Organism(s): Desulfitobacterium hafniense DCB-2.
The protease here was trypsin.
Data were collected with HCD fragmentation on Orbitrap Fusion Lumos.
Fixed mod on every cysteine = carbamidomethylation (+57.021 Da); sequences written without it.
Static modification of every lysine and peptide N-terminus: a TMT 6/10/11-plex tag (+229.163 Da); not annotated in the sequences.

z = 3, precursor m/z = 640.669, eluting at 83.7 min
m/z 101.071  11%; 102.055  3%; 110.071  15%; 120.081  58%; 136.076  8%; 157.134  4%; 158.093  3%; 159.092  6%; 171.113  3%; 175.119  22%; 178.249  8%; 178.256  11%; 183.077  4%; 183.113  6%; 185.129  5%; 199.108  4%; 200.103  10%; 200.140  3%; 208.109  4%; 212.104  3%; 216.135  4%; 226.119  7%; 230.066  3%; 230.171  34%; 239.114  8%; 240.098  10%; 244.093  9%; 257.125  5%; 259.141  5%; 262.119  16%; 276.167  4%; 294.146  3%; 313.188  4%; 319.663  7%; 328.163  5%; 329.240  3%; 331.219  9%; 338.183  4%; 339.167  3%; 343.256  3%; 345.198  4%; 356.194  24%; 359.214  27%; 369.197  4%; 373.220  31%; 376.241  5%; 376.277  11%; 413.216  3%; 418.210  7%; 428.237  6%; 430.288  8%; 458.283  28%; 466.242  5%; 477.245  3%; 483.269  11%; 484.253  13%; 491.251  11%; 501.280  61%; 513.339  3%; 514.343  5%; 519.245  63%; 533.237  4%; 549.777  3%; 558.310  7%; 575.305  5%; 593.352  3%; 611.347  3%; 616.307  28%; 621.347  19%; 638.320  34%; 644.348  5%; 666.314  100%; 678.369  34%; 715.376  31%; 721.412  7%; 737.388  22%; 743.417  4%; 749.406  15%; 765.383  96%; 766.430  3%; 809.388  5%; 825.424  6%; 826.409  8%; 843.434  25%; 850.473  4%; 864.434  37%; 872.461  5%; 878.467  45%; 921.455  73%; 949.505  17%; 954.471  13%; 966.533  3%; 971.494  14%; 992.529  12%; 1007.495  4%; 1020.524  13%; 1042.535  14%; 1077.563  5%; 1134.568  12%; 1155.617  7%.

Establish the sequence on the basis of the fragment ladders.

The precursor at m/z 640.669, charge 3+, has a neutral mass of 1918.985 Da.

y series from the C-terminal end, starting value H2O + H+ (19.018):
y1 175.119: +156.101 = R
y2 276.167: +101.048 = T
y3 373.220: +97.053 = P
y4 501.280: +128.060 = Q
y5 616.307: +115.027 = D
y6 715.376: +99.069 = V
y7 843.434: +128.058 = Q
y8 971.494: +128.060 = Q
y9 1042.535: +71.041 = A
y10 1155.617: +113.082 = L/I
Taking the last y ion from MH+ leaves 764.38 = an open gap

The b series goes from the N-terminus, and its starting value is a proton (1.007):
b1 359.214: +358.207 = E with the terminal +229.16
b2 519.245: +160.031 = C(+57.02)
b3 666.314: +147.069 = F
b4 765.383: +99.069 = V
b5 878.467: +113.084 = L/I
b6 949.505: +71.038 = A
b7 1077.563: +128.058 = Q

Sequence matched: ECFVLAQQVDQPTR (theoretical mass 1918.977 Da). The steps do not tell L from I, so the letters chosen there are not shown by the ladders.

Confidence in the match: confident
Peak labels:
y1	175.119
y2	276.167
y3	373.220
y4	501.280
y5	616.307
y6	715.376
y7	843.434
y8	971.494
y9	1042.535
y10	1155.617
b1	359.214
b2	519.245
b3	666.314
b4	765.383
b5	878.467
b6	949.505
b7	1077.563
y1-NH3	158.093
y2-NH3	259.141
y3-NH3	356.194
y4-H2O	483.269
y4-NH3	484.253
y7-H2O	825.424
y7-NH3	826.409
y7-H2O++	413.216
y8-NH3	954.471
y8-H2O++	477.245
a1	331.219
a2	491.251
a3	638.320
a4	737.388
a5	850.473
internal LA-CO	157.134
internal PT-CO	171.113
internal LA	185.129
internal PT	199.108
internal AQ	200.103
internal QP	226.119
internal DQ	244.093
internal QQ	257.125
internal LAQ	313.188
internal AQQ	328.163
Imm-Q	101.071
Imm-E	102.055
Imm-F	120.081
cleaved tag	230.171